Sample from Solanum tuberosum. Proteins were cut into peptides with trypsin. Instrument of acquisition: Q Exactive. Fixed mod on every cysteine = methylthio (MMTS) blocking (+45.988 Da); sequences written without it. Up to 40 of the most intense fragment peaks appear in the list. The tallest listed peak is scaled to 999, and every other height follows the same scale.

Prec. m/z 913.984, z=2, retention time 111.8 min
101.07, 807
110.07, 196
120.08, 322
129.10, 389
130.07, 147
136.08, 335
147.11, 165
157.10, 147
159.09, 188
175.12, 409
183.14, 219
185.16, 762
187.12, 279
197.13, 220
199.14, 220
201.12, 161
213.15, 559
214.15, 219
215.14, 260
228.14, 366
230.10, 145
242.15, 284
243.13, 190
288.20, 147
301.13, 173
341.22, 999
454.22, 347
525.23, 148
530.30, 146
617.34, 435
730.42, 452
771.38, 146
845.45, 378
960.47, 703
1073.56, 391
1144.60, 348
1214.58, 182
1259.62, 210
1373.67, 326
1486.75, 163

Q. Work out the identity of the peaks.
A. 175.12 y1 +R, 530.30 y4 +NQL, 617.34 y5 +S, 730.42 y6 +I, 845.45 y7 +D, 960.47 y8 +D, 1073.56 y9 +I, 1144.60 y10 +A, 1259.62 y11 +D, 1373.67 y12 +N, 1486.75 y13 +L, 341.22 b3 +IVQ, 101.07 Imm-Q

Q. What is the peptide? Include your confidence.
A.
1. IVQLNDAIDDISNQLR, very high, 99%

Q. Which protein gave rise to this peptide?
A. Glyceraldehyde 3-phosphate dehydrogenase NAD(P) binding domain-containing protein (KY290_012069, A0ABQ7W528), residues 132 to 147; it is shared, with other genes numbering 1.

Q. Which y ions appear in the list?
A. y1, y4, y5, y6, y7, y8, y9, y10, y11, y12 and y13.